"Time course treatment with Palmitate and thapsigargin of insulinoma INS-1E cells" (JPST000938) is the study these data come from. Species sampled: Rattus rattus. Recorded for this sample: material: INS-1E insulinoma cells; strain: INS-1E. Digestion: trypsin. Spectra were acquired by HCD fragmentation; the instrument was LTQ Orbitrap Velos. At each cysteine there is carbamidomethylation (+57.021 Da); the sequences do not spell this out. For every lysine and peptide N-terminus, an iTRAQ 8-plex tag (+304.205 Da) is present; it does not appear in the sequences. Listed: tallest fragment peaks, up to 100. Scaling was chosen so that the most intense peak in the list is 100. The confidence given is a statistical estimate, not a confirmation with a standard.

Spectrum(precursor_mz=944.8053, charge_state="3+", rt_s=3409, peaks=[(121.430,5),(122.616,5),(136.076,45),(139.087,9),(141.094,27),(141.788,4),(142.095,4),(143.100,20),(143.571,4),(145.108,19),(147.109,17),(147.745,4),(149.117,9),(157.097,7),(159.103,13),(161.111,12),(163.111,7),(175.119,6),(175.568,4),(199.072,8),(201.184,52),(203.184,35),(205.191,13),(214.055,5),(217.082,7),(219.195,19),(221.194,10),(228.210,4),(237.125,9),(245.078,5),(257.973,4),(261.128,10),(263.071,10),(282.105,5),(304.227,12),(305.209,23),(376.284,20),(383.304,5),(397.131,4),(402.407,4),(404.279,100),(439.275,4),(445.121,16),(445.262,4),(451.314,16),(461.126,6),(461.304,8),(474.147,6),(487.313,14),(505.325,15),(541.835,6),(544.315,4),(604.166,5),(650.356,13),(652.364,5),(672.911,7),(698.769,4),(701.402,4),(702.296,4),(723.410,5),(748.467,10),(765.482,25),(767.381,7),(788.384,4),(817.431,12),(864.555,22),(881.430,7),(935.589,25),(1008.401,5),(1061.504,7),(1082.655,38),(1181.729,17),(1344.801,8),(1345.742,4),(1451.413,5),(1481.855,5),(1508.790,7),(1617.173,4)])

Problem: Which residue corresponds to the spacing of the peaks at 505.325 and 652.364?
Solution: The spacing comes out at 147.039. That corresponds to methionine (M) with oxidation, residue mass 147.035.

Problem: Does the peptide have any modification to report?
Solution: Modified: yes (oxidation on M3 and oxidation on M8).

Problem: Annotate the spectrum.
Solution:
451.31	y1 +K
765.48	y4 +GTR
864.56	y5 +V
935.59	y6 +A
1082.66	y7 +F
541.84	y7²⁺
1181.73	y8 +V
1344.80	y9 +Y
672.91	y9²⁺
723.41	y10²⁺ +T
404.28	b1 +V
505.33	b2 +T
652.36	b3 +M[Oxidation]
881.43	b5 +ND
748.47	y4-NH3
487.31	b2-H2O
817.43	b5-CH4SO
1061.50	b7-CH4SO
376.28	a1
157.10	int(VG)
199.07	int(DT-H2O)
217.08	int(DT)
245.08	int(DE)
263.07	int(DM[Oxidation])
474.15	int(NDED)
136.08	Imm-Y
305.21	cleaved tag

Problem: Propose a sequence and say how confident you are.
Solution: VTM[Oxidation]NDEDM[Oxidation]DTYVFAVGTRK
Reliability: secure

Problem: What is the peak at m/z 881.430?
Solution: Peak m/z 881.430 -> b5: the first 5 residues (VTMND), charge 1+.

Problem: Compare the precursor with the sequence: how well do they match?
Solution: Referenced to the computed m/z of 944.8050, the error is +0.3 ppm.

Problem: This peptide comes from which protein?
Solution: PAT complex subunit CCDC47 (Ccdc47, Q5U2X6, Rattus norvegicus), residues 249 to 267.